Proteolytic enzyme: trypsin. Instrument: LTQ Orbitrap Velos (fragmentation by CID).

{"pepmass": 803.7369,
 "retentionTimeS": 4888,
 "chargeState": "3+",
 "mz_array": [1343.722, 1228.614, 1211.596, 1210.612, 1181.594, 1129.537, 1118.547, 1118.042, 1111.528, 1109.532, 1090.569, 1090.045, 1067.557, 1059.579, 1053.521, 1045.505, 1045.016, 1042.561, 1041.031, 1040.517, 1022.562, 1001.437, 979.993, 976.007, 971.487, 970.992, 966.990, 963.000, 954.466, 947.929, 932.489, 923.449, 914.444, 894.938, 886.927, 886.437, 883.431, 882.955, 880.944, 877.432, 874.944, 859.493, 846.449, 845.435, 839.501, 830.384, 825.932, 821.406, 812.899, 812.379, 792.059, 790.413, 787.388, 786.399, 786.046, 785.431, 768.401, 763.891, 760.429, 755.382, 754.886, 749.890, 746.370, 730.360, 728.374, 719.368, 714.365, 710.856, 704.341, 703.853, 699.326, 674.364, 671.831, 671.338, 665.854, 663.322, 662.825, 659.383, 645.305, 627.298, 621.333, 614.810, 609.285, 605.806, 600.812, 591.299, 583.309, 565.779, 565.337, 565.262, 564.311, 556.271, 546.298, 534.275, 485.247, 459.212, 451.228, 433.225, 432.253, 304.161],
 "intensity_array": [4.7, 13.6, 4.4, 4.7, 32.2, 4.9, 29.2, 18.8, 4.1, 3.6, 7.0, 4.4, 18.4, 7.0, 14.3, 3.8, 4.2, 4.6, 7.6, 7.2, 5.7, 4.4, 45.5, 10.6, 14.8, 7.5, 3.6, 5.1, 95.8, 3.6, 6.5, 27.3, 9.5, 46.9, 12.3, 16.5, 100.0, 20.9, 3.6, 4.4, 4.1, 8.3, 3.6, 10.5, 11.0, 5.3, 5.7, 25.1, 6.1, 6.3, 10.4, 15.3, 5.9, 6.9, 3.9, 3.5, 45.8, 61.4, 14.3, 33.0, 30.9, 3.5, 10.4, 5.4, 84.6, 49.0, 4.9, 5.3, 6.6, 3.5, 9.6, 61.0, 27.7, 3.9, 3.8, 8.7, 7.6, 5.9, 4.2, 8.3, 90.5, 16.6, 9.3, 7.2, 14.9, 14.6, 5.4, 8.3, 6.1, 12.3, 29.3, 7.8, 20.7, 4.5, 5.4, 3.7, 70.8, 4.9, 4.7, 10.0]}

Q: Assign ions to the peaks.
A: y7 = 883.431; y8 = 954.466; y5 = 621.333; b14(2+) = 728.374; y3 = 451.228; b15(2+) = 763.891; b14-H2O(2+) = 719.368; b17(2+) = 894.938; y6 = 768.401; b19(2+) = 979.993; b15-NH3(2+) = 755.382; y10 = 1181.594; b15-H2O(2+) = 754.886; y4 = 564.311; b21(2+)+i = 1118.547; b13(2+) = 671.831; b18(2+) = 923.449; b16(2+) = 821.406; y16(2+) = 882.955; y4-H2O = 546.298; b21(2+) = 1118.042; y9 = 1067.557; b12(2+) = 614.810; y14(2+) = 790.413; b19-NH3(2+) = 971.487; y10(2+) = 591.299; b20(2+) = 1053.521; b12 = 1228.614; y18(2+) = 976.007; y2 = 304.161; b18-H2O(2+) = 914.444; b13-NH3(2+) = 663.322; b6-H2O = 627.298; b11-H2O(2+) = 556.271; b13-H2O(2+) = 662.825; b19-H2O(2+) = 970.992; b12-H2O(2+) = 605.806; y19(2+) = 1040.517; y17(2+) = 932.489; b8-H2O = 812.379; b16-NH3(2+) = 812.899; y15(2+) = 825.932; b8 = 830.384; b11 = 1129.537; b12-H2O = 1210.612; y9(2+) = 534.275; y20(2+) = 1090.045; b12-NH3 = 1211.596; b6 = 645.305; b20-NH3(2+) = 1045.016; b11-H2O = 1111.528; b4 = 459.212; b21-NH3(2+) = 1109.532; y18-H2O(2+) = 966.990

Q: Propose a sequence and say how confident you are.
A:
#1 ETVESVNAGNKVNLADFGIFER | 98%